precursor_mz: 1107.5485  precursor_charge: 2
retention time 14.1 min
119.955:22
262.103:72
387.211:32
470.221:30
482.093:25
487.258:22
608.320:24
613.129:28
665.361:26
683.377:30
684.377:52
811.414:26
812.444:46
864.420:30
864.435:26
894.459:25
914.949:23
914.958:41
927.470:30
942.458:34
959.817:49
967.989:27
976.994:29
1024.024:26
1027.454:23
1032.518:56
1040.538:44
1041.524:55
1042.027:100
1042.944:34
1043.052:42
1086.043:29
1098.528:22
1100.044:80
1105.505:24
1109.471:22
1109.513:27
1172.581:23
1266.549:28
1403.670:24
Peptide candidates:
  LGSQTPVQTQPTPKDSSTVQD 90%
Mods: none | Chemical formula: C92H152N26O37 | Theoretical neutral mass: 2213.0812 Da | Error: +0.6 ppm | Matched intensity: 35% | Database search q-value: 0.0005 | Precursor neutral mass: 2213.082 Da | Residues whose order the peaks leave open: L1-Q4, P6-V7, T9-Q10, P11-T18, Q20-D21
Ion assignments: 262.103 y2, 1403.670 y13, 864.420 y16++, 914.949 y17++, 487.258 b5, 683.377 b7, 1040.538 b10, 927.470 b18++, 976.994 b19++, 470.221 b5-NH3, 665.361 b7-H2O, 894.459 b9-H2O, 967.989 b19-H2O++, 1032.518 b20-NH3++, 1098.528 prec-H2O++

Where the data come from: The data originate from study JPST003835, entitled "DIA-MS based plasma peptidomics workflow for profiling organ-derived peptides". Sample origin: Mus musculus. The sample: material: cerebellum; extract: endogenous peptide extract. The peptides were analyzed without enzymatic digestion. The measurements were made on timsTOF HT.